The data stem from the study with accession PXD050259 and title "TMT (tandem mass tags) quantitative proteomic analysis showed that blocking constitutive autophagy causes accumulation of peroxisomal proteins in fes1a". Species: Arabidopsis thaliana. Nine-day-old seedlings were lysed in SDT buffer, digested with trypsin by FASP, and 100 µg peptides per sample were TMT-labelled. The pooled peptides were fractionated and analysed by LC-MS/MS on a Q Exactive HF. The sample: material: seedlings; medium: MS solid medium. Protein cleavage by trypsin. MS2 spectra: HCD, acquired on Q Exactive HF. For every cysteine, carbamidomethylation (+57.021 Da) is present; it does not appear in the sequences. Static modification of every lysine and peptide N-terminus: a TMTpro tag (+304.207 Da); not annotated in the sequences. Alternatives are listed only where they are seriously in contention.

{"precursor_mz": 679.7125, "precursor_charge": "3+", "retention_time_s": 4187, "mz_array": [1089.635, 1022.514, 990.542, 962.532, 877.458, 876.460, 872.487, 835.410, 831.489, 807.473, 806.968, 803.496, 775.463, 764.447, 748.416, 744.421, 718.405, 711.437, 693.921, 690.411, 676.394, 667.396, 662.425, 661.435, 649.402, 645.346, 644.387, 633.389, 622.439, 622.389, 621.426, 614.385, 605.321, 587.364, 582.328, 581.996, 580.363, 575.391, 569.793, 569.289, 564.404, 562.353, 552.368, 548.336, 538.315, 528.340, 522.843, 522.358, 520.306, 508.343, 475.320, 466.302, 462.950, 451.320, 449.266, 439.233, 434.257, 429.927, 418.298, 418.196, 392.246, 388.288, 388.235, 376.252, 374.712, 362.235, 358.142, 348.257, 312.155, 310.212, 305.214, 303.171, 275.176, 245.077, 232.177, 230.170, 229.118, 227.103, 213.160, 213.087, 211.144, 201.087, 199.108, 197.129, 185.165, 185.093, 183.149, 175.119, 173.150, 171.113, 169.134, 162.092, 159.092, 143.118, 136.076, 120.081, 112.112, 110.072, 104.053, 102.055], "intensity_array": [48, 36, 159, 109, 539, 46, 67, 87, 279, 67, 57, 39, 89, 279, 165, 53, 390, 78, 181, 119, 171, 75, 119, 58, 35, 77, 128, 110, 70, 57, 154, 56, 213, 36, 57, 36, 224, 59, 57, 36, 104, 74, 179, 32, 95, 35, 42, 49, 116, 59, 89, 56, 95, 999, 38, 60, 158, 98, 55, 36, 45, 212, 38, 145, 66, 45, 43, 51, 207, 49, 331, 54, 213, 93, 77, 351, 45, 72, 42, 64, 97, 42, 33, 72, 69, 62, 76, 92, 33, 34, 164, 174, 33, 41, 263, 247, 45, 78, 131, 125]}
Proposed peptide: ENGLLMPVDPDTK (secure)
Modified residues: only the fixed ones
Chemical formula: C77[13C]14H151N17[15N]4O28S
Calculated mass: 2036.1109 Da
Mass error: +2.3 ppm
Bonds covered: 9 of 12
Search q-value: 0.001
Neutral mass: 2036.116 Da
Assigned peaks: 451.320 [y1], 718.405 [b4], 305.214 [tag ion], 764.447 [y4], 831.489 [b5], 605.321 [b3], 312.155 [int. PVD], 552.368 [y2], 434.257 [b1], 104.053 [imm. M], 102.055 [imm. E], 690.411 [a4], 520.306 [a2], 962.532 [b6], 667.396 [y3], 803.496 [a5]